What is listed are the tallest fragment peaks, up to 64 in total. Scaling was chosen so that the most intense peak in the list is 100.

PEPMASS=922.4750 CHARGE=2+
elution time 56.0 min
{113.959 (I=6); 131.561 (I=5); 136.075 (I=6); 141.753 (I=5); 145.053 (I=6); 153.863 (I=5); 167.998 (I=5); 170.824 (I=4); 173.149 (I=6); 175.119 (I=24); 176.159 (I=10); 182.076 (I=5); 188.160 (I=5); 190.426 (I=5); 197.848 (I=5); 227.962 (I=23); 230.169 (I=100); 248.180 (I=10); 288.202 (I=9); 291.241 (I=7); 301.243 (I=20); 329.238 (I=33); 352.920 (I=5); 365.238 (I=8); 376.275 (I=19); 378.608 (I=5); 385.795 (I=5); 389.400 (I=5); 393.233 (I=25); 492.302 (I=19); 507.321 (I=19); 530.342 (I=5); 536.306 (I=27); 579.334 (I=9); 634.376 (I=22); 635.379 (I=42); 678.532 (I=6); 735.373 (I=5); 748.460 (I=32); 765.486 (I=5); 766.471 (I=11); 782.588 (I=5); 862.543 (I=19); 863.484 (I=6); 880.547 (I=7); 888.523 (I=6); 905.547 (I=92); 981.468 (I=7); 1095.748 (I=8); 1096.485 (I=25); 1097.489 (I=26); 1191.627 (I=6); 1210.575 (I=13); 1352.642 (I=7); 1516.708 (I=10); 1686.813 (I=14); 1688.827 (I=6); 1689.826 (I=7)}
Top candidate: [TMT6plex]-VYSC[Carbamidomethyl]QNDLVC[Carbamidomethyl]K[TMT6plex] (very high)
Mods: a TMT 6/10/11-plex tag on the N-terminus, carbamidomethylation on C4, carbamidomethylation on C10 and a TMT 6/10/11-plex tag on K11
Elemental formula: C73[13C]8H132N18[15N]2O24S2
Monoisotopic mass: 1842.9374 Da
Bond coverage: 8 of 10
Protein: H/ACA ribonucleoprotein complex subunit 1 (Gar1, Q7KVQ0)
Taxon: Drosophila melanogaster
Neutral mass: 1842.935 Da
Stretches of unproven order: C4-N6
Peak labels: tag ion = 230.169 | y_3 = 635.379 | b_1 = 329.238 | y_4 = 748.460 | y_2 = 536.306 | b_7 iso1 = 1097.489 | b_7 = 1096.485 | a_1 = 301.243 | b_2 = 492.302 | y_1 = 376.275 | b_3 = 579.334 | y_9 = 1352.642 | b_6 = 981.468 | imm. Y = 136.075 | y_5 = 863.484

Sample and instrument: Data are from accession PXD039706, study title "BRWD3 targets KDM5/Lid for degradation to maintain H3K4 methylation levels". Sampled organism(s): Drosophila melanogaster. Proteins were digested with trypsin. The peptide ions were fragmented by HCD; the mass spectrometer was Orbitrap Fusion.